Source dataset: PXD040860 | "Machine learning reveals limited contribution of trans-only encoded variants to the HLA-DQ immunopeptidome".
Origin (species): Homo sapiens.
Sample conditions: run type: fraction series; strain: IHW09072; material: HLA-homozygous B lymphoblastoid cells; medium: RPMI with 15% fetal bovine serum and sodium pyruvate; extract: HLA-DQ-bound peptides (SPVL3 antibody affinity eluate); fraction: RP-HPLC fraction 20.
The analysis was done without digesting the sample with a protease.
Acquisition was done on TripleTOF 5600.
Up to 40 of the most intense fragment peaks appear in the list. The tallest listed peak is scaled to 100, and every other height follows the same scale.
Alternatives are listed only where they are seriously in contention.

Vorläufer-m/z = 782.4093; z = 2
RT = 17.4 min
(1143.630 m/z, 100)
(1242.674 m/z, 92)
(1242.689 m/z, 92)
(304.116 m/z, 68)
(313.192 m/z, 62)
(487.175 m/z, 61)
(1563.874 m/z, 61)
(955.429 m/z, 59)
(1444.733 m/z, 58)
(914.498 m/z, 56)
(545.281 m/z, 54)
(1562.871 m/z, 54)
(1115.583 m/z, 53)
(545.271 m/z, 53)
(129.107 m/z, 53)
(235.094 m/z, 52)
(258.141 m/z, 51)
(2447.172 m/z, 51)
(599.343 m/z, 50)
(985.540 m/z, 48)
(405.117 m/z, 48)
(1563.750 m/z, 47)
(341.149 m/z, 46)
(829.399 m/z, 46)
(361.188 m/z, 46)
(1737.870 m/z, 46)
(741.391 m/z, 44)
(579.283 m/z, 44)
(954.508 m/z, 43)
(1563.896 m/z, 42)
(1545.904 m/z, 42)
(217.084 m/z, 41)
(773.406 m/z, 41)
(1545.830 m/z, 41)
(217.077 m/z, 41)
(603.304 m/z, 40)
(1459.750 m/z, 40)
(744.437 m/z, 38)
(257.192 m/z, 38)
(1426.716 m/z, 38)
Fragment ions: y2 +DT 235.094; y6 579.283; b6 545.271; b9 +KQI 914.498; b10 +A 985.540; b12 +TG 1143.630; b13 +V 1242.689; b15 +SD 1444.733; y2-H2O 217.084; y3-H2O 304.116; y15-NH3 1459.750; b15-H2O 1426.716; precursor-H2O(2+) 773.406; int(TGV) 258.141; int(QIA) 313.192; int(GFGV) 361.188
Peptide: SPGFGVKQIATGVSDT [good, 90%]
Modified residues: none
Chemical formula: C68H110N18O24
Precursor error: +6.4 ppm
Share of listed intensity explained: 43%
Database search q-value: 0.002
Source protein: Tumor necrosis factor receptor superfamily member 5 (CD40, P25942)
Order taken from the database: S1-V6, K7-I9, T11-G12